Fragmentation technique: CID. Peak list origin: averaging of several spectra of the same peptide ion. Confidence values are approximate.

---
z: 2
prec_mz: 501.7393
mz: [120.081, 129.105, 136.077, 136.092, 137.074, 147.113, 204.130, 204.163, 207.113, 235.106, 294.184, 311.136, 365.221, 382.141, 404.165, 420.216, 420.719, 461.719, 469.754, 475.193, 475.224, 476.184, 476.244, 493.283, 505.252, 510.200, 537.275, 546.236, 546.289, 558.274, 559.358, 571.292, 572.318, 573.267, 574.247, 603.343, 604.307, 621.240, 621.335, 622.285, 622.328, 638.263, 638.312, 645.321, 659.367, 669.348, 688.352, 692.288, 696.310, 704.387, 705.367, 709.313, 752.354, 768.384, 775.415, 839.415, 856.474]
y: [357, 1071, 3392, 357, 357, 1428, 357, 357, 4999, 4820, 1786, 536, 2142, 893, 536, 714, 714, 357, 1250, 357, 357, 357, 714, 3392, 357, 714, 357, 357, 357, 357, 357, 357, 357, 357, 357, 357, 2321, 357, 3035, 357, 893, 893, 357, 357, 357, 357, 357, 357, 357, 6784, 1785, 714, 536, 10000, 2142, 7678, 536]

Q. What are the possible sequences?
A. YAM[Oxidation]QQAFK (99%)

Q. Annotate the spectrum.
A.
  147.11 y1 +K
  294.18 y2 +F
  365.22 y3 +A
  493.28 y4 +Q
  621.34 y5 +Q
  768.38 y6 +M[Oxidation]
  839.42 y7 +A
  420.22 y7²⁺
  235.11 b2 +YA
  382.14 b3 +M[Oxidation]
  510.20 b4 +Q
  638.26 b5 +Q
  709.31 b6 +A
  129.11 y1-H2O
  476.24 y4-NH3
  604.31 y5-NH3
  704.39 y6-CH4SO
  775.42 y7-CH4SO
  621.24 b5-NH3
  692.29 b6-NH3
  207.11 a2
  404.17 int M[Oxidation]QQ
  475.19 int AM[Oxidation]QQ
  120.08 immonium F
  136.08 immonium Y
  420.72 y7²⁺+i
  622.33 y5+i

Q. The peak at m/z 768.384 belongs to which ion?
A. What appears at m/z 768.384 is y6, namely the last 6 residues (MQQAFK), charge 1+.

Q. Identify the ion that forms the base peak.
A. The signal at m/z 768.384 corresponds to y6, namely the last 6 residues (MQQAFK), charge 1+.